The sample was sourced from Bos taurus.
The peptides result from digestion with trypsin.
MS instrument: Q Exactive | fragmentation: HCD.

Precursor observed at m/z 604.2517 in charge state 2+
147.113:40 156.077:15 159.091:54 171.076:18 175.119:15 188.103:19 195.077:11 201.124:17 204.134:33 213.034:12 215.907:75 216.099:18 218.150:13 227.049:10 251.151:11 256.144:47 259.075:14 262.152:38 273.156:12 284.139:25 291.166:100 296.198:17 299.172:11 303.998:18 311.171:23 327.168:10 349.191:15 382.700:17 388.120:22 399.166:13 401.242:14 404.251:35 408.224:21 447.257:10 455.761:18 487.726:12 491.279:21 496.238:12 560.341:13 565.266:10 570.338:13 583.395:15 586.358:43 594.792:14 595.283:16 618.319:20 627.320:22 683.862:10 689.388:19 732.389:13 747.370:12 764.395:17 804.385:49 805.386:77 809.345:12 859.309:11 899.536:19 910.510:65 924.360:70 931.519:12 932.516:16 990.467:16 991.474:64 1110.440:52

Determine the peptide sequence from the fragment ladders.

A precursor at m/z 604.2517 with charge 2+ means a neutral mass of 1206.489 Da.

y series, read from the C-terminus, starting from water plus a proton (19.018):
y1 147.113: +128.095 = K
y2 218.150: +71.037 = A
y3 349.191: +131.041 = M
y5 565.266: +216.075 = a gap that fits D + T, or E + S (order open)
y ion 924.360: +359.094 = unidentified residues
y ion 1110.440: +186.080 = W
Going from the last y ion to the whole peptide (MH+): 97.06 = P

b series | from N-terminus | start H+ (1.007):
b2 284.139: +283.132 = a gap that fits P + W (order open)
b3 399.166: +115.027 = D
b ion 859.309: +460.143 = unidentified residues
Whole peptide (MH+, less water) minus the last b ion: 330.18 = unidentified residues

Between the cleavages of b 399.166 and y 565.266, by the precursor mass: 244.07 = a gap that fits D + E, or M(+15.99) + P (order open)

That gives PWD{244.07}{216.075}MAK; these steps do not settle the rest.

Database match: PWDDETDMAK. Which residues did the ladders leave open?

244.07 = DE (calculated 244.070)
216.075 = TD (calculated 216.075)
Peptide mass: 1206.486 Da (calculated).

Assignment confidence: 99%
What each peak is: 147.113 is y(1); 159.091 is imm(W); 201.124 is y(2)-NH3; 218.150 is y(2); 256.144 is a(2); 284.139 is b(2); 349.191 is y(3); 399.166 is b(3); 565.266 is y(5); 859.309 is b(7); 924.360 is y(8); 1110.440 is y(9)